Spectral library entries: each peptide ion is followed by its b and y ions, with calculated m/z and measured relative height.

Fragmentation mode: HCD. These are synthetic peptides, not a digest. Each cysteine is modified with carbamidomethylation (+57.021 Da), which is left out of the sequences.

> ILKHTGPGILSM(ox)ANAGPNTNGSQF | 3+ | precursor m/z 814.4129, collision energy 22
166.0863 <500>[y1] 227.1754 <30>[b2] 294.1448 <539>[y2] 381.1768 <120>[y3] 438.1983 <120>[y4] 459.2820 <210>[b9 2+] 515.8240 <250>[b10 2+] 552.2413 <60>[y5]
559.3400 <60>[b11 2+] 593.3770 <20>[b5] 632.8577 <100>[b12 2+] 653.2889 <50>[y6] 668.3763 <200>[b13 2+] 725.3978 <280>[b14 2+] 760.9163 <579>[b15 2+] 789.4271 <350>[b16 2+]
837.9534 <70>[b17 2+] 864.3846 <80>[y8] 894.9749 <430>[b18 2+] 917.5567 <50>[b9] 921.4061 <120>[y9] 945.4987 <390>[b19 2+] 992.4432 <50>[y10] 1002.5202 <689>[b20 2+]
1030.6407 <40>[b10] 1031.0309 <529>[b21 2+] 1074.5470 <999>[b22 2+] 1138.5763 <629>[b23 2+]

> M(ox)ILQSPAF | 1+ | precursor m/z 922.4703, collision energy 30
166.0863 <60>[y1] 237.1234 <80>[y2] 261.1267 <769>[b2] 334.1761 <629>[y3] 374.2108 <999>[b3] 421.2082 <290>[y4] 502.2694 <240>[b4] 589.3014 <280>[b5]
662.3508 <70>[y6]

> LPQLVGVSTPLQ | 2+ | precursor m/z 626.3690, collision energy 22
147.0764 <669>[y1] 211.1441 <50>[b2] 260.1605 <50>[y2] 339.2027 <70>[b3] 357.2133 <999>[y3] 452.2867 <60>[b4] 458.2609 <110>[y4] 545.2930 <230>[y5]
551.3552 <240>[b5] 644.3614 <20>[y6] 701.3828 <180>[y7] 707.4450 <440>[b7] 794.4771 <90>[b8] 800.4512 <50>[y8] 895.5247 <390>[b9] 992.5775 <20>[b10]
1105.6616 <579>[b11]

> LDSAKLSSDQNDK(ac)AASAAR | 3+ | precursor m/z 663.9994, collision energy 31
175.1190 <90>[y1] 229.1183 <180>[b2] 246.1561 <60>[y2] 316.1503 <40>[b3] 317.1932 <100>[y3] 358.7061 <60>[y7 2+] 387.1874 <40>[b4] 404.2252 <390>[y4]
416.2196 <20>[y8 2+] 459.2324 <10>[b9 2+] 475.2623 <799>[y5] 515.2824 <70>[b5] 546.2994 <999>[y6] 628.3665 <120>[b6] 637.7966 <20>[b12 2+] 715.3985 <70>[b7]
716.4050 <370>[y7] 722.8494 <30>[b13 2+] 738.3578 <20>[y14 2+] 793.8865 <20>[b15 2+] 802.4305 <70>[b8] 831.4319 <270>[y8] 837.9239 <20>[y16 2+] 872.9210 <60>[b17 2+]
881.4399 <130>[y17 2+] 917.4575 <120>[b9] 938.9534 <80>[y18 2+] 945.4749 <160>[y9] 1045.5160 <70>[b10] 1073.5334 <20>[y10] 1159.5590 <40>[b11] 1274.5859 <170>[b12]
1275.5924 <80>[y12] 1362.6244 <50>[y13] 1475.7085 <10>[y14]

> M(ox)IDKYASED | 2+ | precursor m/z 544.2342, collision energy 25
134.0448 <539>[y1] 261.1267 <330>[b2] 263.0874 <270>[y2] 350.1194 <280>[y3] 369.6782 <40>[b6 2+] 376.1537 <100>[b3] 413.1942 <110>[b7 2+] 421.1565 <60>[y4]
477.7155 <420>[b8 2+] 504.2487 <90>[b4] 584.2198 <70>[y5] 667.3120 <150>[b5] 712.3148 <140>[y6] 738.3491 <549>[b6] 825.3811 <480>[b7] 827.3417 <999>[y7]
940.4258 <130>[y8] 954.4237 <230>[b8]

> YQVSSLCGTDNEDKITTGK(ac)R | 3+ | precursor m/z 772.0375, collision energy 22
292.1292 <400>[b2] 391.1976 <130>[b3] 478.2296 <30>[b4] 602.3200 <20>[y10 2+] 604.3413 <30>[y5] 678.3457 <20>[b6] 738.8681 <100>[y13 2+] 818.8834 <180>[y14 2+]
855.8856 <20>[b15 2+] 875.4254 <110>[y15 2+] 918.9415 <190>[y16 2+] 962.4575 <659>[y17 2+] 1011.9916 <999>[y18 2+] 1076.0210 <10>[y19 2+]

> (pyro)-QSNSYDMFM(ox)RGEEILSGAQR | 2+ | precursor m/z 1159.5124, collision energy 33
175.1190 <999>[y1] 303.1775 <90>[y2] 313.1143 <110>[b3] 374.2146 <70>[y3] 400.1463 <390>[b4] 431.2361 <210>[y4] 518.2681 <350>[y5] 563.2096 <110>[b5]
608.3256 <210>[y11 2+] 631.3522 <280>[y6] 678.2366 <440>[b6] 744.4363 <360>[y7] 809.2770 <110>[b7] 820.8978 <619>[y14 2+] 873.4789 <280>[y8] 1002.5214 <120>[y9]
1059.5430 <579>[y10]

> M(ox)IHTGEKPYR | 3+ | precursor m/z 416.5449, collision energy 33
175.1190 <270>[y1] 218.1212 <270>[y3 2+] 261.1267 <50>[b2] 282.1686 <20>[y4 2+] 338.1823 <160>[y2] 375.2007 <60>[y6 2+] 398.1856 <50>[b3] 425.7245 <160>[y7 2+]
435.2350 <999>[y3] 494.2540 <350>[y8 2+] 550.7960 <20>[y9 2+] 563.3300 <100>[y4] 685.2974 <50>[b6] 692.3726 <20>[y5] 749.3940 <120>[y6] 850.4418 <130>[y7]

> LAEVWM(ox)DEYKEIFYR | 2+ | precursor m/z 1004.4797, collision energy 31
175.1190 <280>[y1] 185.1284 <549>[b2] 314.1711 <999>[b3] 413.2395 <330>[b4] 485.2507 <320>[y3] 598.3348 <140>[y4] 599.3188 <90>[b5] 705.3239 <110>[y10 2+]
727.3774 <360>[y5] 798.3636 <330>[y11 2+] 847.8978 <130>[y12 2+] 855.4723 <110>[y6] 912.4191 <110>[y13 2+] 1018.5356 <310>[y7] 1147.5782 <280>[y8] 1262.6052 <549>[y9]
1409.6406 <110>[y10] 1410.6246 <130>[b11] 1595.7198 <130>[y11]

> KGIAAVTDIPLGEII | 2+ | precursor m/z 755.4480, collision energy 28
132.1019 <30>[y1] 245.1860 <400>[y2] 299.2078 <20>[b3] 370.2449 <20>[b4] 374.2286 <10>[y3] 431.2500 <20>[y4] 435.2582 <50>[b9 2+] 441.2820 <50>[b5]
483.7846 <250>[b10 2+] 540.3504 <210>[b6] 568.8373 <240>[b12 2+] 633.3586 <420>[b13 2+] 641.3868 <400>[y6] 689.9006 <40>[b14 2+] 754.4709 <20>[y7] 756.4250 <110>[b8]
869.5091 <999>[b9] 966.5618 <20>[b10] 1079.6459 <190>[b11] 1136.6674 <100>[b12] 1265.7100 <609>[b13] 1378.7941 <20>[b14]

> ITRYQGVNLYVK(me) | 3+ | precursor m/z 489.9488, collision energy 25
161.1284 <50>[y1] 215.1390 <30>[b2] 260.1969 <60>[y2] 268.6758 <10>[y4 2+] 325.6972 <20>[y5 2+] 331.6847 <20>[b5 2+] 360.1954 <60>[b6 2+] 371.2401 <10>[b3]
409.7296 <30>[b7 2+] 423.2602 <190>[y3] 466.7511 <50>[b8 2+] 523.2931 <20>[b9 2+] 536.3442 <140>[y4] 627.3537 <210>[y10 2+] 650.3872 <569>[y5] 662.3621 <60>[b5]
677.8775 <999>[y11 2+] 719.3835 <300>[b6] 749.4556 <40>[y6] 806.4771 <100>[y7] 818.4519 <100>[b7] 932.4948 <60>[b8]

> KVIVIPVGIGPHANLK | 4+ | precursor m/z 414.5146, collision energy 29
147.1128 <110>[y1] 228.1707 <30>[b2] 260.1969 <40>[y2] 291.6715 <60>[y5 2+] 340.1979 <80>[y6 2+] 341.2547 <130>[b3] 368.2171 <330>[y11 3+] 368.7086 <330>[y7 2+]
374.2398 <50>[y3] 425.2507 <70>[y8 2+] 440.3231 <999>[b4] 445.2769 <130>[y4] 453.7614 <579>[y9 2+] 503.2956 <300>[y10 2+] 551.8220 <330>[y11 2+] 553.4072 <420>[b5]
582.3358 <90>[y5] 650.4600 <20>[b6] 679.3886 <170>[y6] 736.4100 <430>[y7] 849.4941 <50>[y8] 906.5156 <390>[y9] 1005.5840 <80>[y10]

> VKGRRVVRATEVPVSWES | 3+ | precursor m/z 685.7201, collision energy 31
106.0499 <187>[y1] 235.0925 <312>[y2] 421.1718 <187>[y3] 626.8835 <375>[b11 2+] 676.4177 <687>[b12 2+] 704.3250 <187>[y6] 724.9440 <125>[b13 2+] 774.4783 <937>[b14 2+]
817.9943 <562>[b15 2+] 911.0339 <999>[b16 2+] 975.5552 <62>[b17 2+]

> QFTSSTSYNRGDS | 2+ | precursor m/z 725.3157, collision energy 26
106.0499 <30>[y1] 221.0768 <40>[y2] 276.1343 <470>[b2] 377.1819 <210>[b3] 434.1994 <100>[y4] 450.1963 <50>[y8 2+] 464.2140 <70>[b4] 537.2283 <40>[y10 2+]
548.2423 <270>[y5] 586.7702 <30>[b10 2+] 587.7522 <70>[y11 2+] 672.7944 <140>[b12 2+] 711.3057 <390>[y6] 798.3376 <589>[y7] 899.3854 <629>[y8] 986.4174 <539>[y9]
1073.4495 <629>[y10] 1174.4971 <999>[y11] 1321.5656 <60>[y12]